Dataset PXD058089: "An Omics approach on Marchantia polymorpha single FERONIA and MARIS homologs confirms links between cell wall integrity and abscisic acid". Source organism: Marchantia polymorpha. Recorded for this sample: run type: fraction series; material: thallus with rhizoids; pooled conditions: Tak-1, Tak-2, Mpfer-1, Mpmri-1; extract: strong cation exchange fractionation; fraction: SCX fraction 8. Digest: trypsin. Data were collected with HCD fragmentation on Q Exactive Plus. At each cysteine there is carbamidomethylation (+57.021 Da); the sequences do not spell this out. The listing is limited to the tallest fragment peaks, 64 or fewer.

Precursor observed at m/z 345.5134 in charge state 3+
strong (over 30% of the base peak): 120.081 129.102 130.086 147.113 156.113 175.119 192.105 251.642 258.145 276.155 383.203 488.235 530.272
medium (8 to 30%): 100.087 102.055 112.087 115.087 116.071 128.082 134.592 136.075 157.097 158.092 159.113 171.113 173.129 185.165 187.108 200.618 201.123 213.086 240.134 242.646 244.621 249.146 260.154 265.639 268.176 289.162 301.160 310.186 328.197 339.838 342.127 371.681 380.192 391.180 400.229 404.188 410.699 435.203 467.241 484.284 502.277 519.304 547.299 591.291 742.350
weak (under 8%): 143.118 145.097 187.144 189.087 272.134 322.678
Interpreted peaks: 147.113 is y1, 276.155 is y2, 391.180 is y3, 488.235 is y4, 244.621 is y4(2+), 400.229 is b3, 200.618 is b3(2+), 547.299 is b4, 322.678 is b5(2+), 380.192 is b6(2+), 129.102 is y1-H2O, 130.086 is y1-NH3, 258.145 is y2-H2O, 268.176 is b2-NH3, 134.592 is b2-NH3(2+), 383.203 is b3-NH3, 192.105 is b3-NH3(2+), 530.272 is b4-NH3, 265.639 is b4-NH3(2+), 742.350 is b6-NH3, 371.681 is b6-NH3(2+), 519.304 is a4, 339.838 is parent-NH3(3+), 213.086 is internal PD, 272.134 is internal RD, 342.127 is internal PDE, 102.055 is imm. E, 112.087 is imm. R-NH3, 120.081 is imm. F
Top candidate: KRDFPDEK
Estimated probability: 99%
Runners-up: none in contention
Modified residues: none; Monoisotopic mass: 1033.5193 Da; Precursor mass error: -0.9 ppm; Bond coverage: 5 of 7; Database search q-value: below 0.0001